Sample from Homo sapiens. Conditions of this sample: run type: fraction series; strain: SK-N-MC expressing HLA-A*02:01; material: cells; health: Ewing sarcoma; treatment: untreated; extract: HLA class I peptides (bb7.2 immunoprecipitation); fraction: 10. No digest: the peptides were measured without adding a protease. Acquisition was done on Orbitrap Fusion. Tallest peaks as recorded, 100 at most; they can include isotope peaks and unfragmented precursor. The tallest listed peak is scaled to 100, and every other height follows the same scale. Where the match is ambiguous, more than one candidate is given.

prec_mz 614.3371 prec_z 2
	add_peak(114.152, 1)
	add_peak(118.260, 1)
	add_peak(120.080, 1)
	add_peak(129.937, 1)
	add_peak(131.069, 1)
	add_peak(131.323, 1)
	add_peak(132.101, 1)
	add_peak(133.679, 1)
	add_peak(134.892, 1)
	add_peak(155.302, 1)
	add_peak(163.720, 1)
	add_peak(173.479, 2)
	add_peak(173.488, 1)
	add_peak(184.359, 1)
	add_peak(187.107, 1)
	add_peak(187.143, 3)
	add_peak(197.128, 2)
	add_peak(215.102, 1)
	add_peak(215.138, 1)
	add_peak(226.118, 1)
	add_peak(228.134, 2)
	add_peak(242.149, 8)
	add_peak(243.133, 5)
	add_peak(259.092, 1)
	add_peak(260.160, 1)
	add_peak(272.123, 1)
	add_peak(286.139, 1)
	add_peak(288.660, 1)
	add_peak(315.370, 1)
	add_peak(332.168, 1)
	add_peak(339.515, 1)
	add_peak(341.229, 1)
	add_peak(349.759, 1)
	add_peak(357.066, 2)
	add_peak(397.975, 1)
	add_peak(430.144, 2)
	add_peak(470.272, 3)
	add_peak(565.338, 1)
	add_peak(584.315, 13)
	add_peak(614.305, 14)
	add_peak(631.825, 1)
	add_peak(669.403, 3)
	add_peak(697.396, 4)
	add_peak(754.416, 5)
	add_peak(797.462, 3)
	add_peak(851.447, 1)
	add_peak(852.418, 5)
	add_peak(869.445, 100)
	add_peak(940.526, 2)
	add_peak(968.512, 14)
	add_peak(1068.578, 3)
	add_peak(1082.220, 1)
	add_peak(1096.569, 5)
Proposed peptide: RIAENLGDVQI
Conf.: high
Mods: none
Elemental formula: C52H90N16O18
Calculated mass: 1226.6619 Da
Explained intensity: 78%
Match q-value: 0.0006
Species: Homo sapiens
Residues the ladder does not order: R1-A3
Ion assignments:
b8	869.445
b9	968.512
b5	584.315
y2-H2O	242.149
b8-NH3	852.418
b10	1096.569
b7	754.416
y2-NH3	243.133
b6	697.396
a6	669.403
a10	1068.578
b4	470.272
internal NL	228.134
y2	260.160
b3	341.229
internal LGD	286.139
y1	132.101
internal GDV	272.123
internal DV-CO	187.107
internal DV	215.102